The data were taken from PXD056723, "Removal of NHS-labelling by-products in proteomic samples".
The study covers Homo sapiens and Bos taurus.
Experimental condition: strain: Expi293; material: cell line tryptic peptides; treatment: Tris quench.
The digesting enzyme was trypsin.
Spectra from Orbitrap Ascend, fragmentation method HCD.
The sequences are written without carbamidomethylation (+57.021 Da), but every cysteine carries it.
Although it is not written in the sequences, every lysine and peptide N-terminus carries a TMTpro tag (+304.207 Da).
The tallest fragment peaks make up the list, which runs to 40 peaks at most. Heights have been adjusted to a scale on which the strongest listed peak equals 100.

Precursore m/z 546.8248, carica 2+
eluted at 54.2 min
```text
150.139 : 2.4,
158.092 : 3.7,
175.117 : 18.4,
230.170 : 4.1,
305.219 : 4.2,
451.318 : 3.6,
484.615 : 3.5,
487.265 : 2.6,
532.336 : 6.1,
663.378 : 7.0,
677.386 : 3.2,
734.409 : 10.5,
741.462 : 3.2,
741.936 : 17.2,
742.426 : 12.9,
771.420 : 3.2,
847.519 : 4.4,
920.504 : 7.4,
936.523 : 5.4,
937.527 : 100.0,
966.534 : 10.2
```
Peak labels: 175.117 (y1 +R), 532.336 (b2 +NL), 663.378 (b3 +M), 734.409 (b4 +A), 158.092 (y1-NH3)
Suggested sequence: NLMALAR (high, 98%)
Modifications: only the fixed ones | Molecular formula: C41[13C]7H86N12[15N]2O12S | Monoisotopic mass: 1091.6446 Da | Explained intensity: 20% | Backbone bonds with an ion: 4 of 6 | Measured neutral mass: 1091.635 Da | Order not fixed by the main ion series: N1-L2, L5-A6